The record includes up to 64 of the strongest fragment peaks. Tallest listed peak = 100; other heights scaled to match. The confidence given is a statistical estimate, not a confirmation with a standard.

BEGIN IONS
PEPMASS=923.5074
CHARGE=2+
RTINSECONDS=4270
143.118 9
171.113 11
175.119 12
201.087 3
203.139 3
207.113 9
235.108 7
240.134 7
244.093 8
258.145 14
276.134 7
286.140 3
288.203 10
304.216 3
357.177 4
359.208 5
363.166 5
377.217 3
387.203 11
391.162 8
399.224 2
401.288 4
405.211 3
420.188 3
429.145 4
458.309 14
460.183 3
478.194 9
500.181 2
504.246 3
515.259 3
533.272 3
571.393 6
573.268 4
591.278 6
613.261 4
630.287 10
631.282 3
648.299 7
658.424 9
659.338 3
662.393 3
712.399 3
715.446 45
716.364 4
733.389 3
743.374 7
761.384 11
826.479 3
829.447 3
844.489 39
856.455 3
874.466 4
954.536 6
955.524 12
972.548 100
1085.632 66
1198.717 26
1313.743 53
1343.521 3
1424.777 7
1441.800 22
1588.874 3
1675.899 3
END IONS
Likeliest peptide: GLSFQDLIQEGSLGLIR
Probability correct: 99%
Chemical formula: C82H136N22O26
Monoisotopic mass: 1844.9996 Da
Mass error: +0.3 ppm
Share of listed intensity explained: 91%
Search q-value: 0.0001
Order taken from the database: G1-L2
Explained peaks:
175.119 → y_1
288.203 → y_2
401.288 → y_3
458.309 → y_4
571.393 → y_5
658.424 → y_6
715.446 → y_7
844.489 → y_8
972.548 → y_9
1085.632 → y_10
1198.717 → y_11
1313.743 → y_12
1441.800 → y_13
1588.874 → y_14
1675.899 → y_15
171.113 → b_2
258.145 → b_3
405.211 → b_4
533.272 → b_5
648.299 → b_6
761.384 → b_7
874.466 → b_8
826.479 → y_8-18
954.536 → y_9-18
955.524 → y_9-17
1424.777 → y_13-17
712.399 → y_13-18(2+)
829.447 → y_15-18(2+)
240.134 → b_3-18
387.203 → b_4-18
515.259 → b_5-18
630.287 → b_6-18
743.374 → b_7-18
856.455 → b_8-18
143.118 → a_2
377.217 → a_4
733.389 → a_7
207.113 → internal SF-28
235.108 → internal SF
244.093 → internal QD
276.134 → internal FQ
357.177 → internal QDL
363.166 → internal SFQ
391.162 → internal FQD
478.194 → internal SFQD
504.246 → internal FQDL

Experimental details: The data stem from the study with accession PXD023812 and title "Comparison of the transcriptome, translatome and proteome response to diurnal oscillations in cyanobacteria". Sample source (organism): Synechocystis sp. PCC 6803 substr. GT-I. Conditions of this sample: strain: PCC 6803 substrain GT-I; material: cells; medium: BG-11; setting: turbidostat photobioreactor, artificial day-night light regime, 7% CO2. Digestion: trypsin. Mass spectrometer Q Exactive HF, fragmentation HCD.